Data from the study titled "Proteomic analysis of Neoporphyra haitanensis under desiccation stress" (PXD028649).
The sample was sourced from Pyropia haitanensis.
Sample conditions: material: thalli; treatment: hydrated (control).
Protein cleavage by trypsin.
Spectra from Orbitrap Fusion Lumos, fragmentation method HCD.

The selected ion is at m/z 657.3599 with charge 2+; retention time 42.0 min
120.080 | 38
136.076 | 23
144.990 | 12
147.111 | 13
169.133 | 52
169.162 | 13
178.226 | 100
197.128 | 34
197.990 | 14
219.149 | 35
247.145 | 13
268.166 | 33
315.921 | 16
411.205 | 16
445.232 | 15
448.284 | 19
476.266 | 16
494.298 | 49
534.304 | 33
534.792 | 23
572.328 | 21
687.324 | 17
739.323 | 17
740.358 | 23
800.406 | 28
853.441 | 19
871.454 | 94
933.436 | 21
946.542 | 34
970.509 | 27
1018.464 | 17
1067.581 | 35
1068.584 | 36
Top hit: VFPVALDVDNPK
ID confidence: near certain, 99%
Modified residues: none | Formula: C61H96N14O18 | Error: +1.9 ppm
Ion assignments:
* 871.45 = y8
* 120.08 = imm(F)
* 219.15 = a2
* 268.17 = int PVA
* 800.41 = y7
* 970.51 = y9
* 853.44 = y8-18
* 687.32 = y6
* 147.11 = y1
* 247.15 = b2